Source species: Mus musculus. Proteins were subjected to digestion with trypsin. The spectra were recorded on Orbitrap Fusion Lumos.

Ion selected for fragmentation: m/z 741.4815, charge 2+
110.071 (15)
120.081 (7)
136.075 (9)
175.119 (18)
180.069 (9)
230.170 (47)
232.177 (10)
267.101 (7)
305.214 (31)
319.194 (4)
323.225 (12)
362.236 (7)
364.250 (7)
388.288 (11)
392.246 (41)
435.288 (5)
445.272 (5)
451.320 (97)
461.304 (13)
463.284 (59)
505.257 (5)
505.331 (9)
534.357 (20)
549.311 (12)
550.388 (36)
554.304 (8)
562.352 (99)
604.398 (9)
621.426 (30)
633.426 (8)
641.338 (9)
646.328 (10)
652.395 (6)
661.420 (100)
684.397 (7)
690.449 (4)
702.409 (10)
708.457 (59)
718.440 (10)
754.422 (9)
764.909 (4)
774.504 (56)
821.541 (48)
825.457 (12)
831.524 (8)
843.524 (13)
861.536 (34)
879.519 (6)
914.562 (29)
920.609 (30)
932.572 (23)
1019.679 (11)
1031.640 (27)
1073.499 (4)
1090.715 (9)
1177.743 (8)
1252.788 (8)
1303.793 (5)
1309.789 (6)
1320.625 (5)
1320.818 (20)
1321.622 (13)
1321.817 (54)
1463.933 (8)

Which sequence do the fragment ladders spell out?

The precursor, m/z 741.4815 with charge state 2+, has neutral mass 1480.948 Da.

Stepping through the y ions from the C-terminus, beginning from water plus a proton (19.018):
y1 451.320: +432.302 = K(+304.21)
y2 550.388: +99.068 = V
y3 621.426: +71.038 = A
y4 708.457: +87.031 = S
y5 821.541: +113.084 = L/I
y6 920.609: +99.068 = V
y7 1019.679: +99.070 = V
y8 1090.715: +71.036 = A
From the end of the y ladder to the whole peptide (MH+): 391.24 = S with the terminal +304.21

b series from the N-terminal end, starting value H+ (1.007):
b1 392.246: +391.239 = S with the terminal +304.21
b2 463.284: +71.038 = A
b3 562.352: +99.068 = V
b4 661.420: +99.068 = V
b5 774.504: +113.084 = L/I
b6 861.536: +87.032 = S
b7 932.572: +71.036 = A
b8 1031.640: +99.068 = V
Taking water and the last b ion from MH+ leaves 432.31 = K(+304.21)

We match the spectrum to (tmtpro)-SAVVLSAVK(tmtpro), calculated mass 1480.947 Da. These steps cannot tell L from I.

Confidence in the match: 99%
Peak identities:
  661.420 b4
  562.352 b3
  451.320 y1
  708.457 y4
  463.284 b2
  774.504 b5
  821.541 y5
  392.246 b1
  550.388 y2
  861.536 b6
  305.214 intact tag
  621.426 y3
  920.609 y6
  914.562 b7-H2O
  1031.640 b8
  932.572 b7
  534.357 a3
  843.524 b6-H2O
  1019.679 y7
  1090.715 y8
  604.398 y3-NH3
  633.426 a4
  364.250 a1
  435.288 a2
  445.272 b2-H2O
  690.449 y4-H2O